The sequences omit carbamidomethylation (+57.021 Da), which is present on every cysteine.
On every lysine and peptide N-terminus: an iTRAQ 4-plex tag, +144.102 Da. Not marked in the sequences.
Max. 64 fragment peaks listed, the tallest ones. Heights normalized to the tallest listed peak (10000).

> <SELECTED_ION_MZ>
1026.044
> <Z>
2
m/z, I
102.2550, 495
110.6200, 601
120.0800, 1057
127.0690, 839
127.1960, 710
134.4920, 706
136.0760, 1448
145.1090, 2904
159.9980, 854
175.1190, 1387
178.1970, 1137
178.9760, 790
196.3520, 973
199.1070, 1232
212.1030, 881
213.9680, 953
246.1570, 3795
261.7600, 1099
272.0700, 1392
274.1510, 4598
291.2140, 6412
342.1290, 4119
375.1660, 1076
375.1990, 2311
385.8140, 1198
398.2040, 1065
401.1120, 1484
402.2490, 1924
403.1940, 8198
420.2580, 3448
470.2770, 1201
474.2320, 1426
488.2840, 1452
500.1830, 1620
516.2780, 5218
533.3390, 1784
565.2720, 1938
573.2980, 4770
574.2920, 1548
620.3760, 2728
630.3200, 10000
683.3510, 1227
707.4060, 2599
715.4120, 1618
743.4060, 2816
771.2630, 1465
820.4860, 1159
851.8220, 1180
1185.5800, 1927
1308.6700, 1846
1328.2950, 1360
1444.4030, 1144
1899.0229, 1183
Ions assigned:
  630.3200 b5
  403.1940 b2
  291.2140 y1
  516.2780 b3
  573.2980 b4
  274.1510 b1
  342.1290 internal PED
  246.1570 a1
  420.2580 y2
  145.1090 whole tag
  743.4060 b6
  620.3760 y4
  707.4060 y5
  375.1990 a2
  402.2490 y2-H2O
  1308.6700 y10
  533.3390 y3
  715.4120 a6
  488.2840 a3
  820.4860 y6
  120.0800 imm. F
Rank 1: EELGGLPEDFLSSLEK
P(correct): 0.99
Molecular formula: C86[13C]6H147N19[15N]2O31; Monoisotopic mass: 2050.0714 Da; From protein: Thimet oligopeptidase (Thop1, Q8C1A5); Order taken from the database: P7-F10

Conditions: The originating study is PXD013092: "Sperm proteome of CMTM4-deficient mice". Sample organism: Mus musculus. The sample: material: sperm; itraq mix: Cmtm4 knockout and wild type. enzyme=trypsin. Acquired on Q Exactive.